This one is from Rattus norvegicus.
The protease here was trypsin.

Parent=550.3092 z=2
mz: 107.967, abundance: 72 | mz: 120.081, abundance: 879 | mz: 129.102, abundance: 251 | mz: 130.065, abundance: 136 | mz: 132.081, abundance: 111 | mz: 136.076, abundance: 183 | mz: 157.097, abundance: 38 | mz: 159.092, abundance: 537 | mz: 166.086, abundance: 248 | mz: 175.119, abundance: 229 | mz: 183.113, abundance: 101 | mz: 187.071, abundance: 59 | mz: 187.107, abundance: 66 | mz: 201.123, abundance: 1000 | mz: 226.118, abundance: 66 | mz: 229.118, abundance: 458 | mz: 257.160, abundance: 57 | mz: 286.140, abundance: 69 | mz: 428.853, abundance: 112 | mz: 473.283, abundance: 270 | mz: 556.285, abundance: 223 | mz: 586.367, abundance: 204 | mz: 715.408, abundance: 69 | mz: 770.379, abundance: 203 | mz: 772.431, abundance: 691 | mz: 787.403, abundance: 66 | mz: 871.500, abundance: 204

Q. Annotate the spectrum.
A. 175.119: y1 | 473.283: y5 | 586.367: y6 | 715.408: y7 | 772.431: y8 | 871.500: y9 | 229.118: b2 | 257.160: y2-NH3 | 201.123: a2 | 129.102: internal VG-CO | 157.097: internal VG | 187.071: internal GE | 286.140: internal VGE

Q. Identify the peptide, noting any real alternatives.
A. DLVGELGAAVR
ID confidence: 99%

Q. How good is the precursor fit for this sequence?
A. Compared with the calculated m/z (550.3089), the error amounts to +0.5 ppm.

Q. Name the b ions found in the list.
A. b2.

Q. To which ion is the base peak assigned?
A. The m/z 201.123 peak is a2, meaning the first 2 residues (DL), charge 1+, minus CO.